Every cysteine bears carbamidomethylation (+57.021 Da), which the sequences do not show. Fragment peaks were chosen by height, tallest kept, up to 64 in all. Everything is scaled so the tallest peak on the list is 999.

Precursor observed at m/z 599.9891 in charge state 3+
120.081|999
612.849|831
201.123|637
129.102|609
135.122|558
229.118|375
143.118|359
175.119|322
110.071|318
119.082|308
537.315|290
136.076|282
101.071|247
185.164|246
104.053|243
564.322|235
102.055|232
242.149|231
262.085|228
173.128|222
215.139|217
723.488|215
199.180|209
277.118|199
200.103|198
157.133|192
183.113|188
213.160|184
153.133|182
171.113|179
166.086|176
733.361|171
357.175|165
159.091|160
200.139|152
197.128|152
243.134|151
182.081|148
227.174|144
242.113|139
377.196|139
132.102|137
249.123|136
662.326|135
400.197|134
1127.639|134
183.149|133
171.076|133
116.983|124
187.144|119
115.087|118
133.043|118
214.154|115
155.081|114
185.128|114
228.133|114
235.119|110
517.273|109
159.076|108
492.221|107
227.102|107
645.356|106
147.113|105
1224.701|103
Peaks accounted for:
  120.081 imm. F
  612.849 y10^2+
  175.119 y1
  101.071 imm. Q
  564.322 y9^2+
  262.085 b2
  723.488 y6
  1127.639 y9
  133.043 imm. C(cam)
  1224.701 y10
Proposed sequence: TCAQLPPCFPIKIPR, probability 90%
Modifications: only the fixed ones
Error: +1.4 ppm
Matched intensity: 24%
Bonds covered: 5 of 14
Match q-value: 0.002
Protein match: Eosinophil peroxidase (Epx, P49290)
Position in protein: 257-271
Organism: Mus musculus
Measured neutral mass: 1796.945 Da
Residues whose order the peaks leave open: T1-C2, A3-L5, P7-F9, P10-P14

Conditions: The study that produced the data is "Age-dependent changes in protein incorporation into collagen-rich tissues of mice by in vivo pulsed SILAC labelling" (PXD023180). Species of origin: Mus musculus. The sample: treatment: pulsed SILAC heavy lysine diet. Proteolysis: trypsin. Fragment ions were generated by HCD.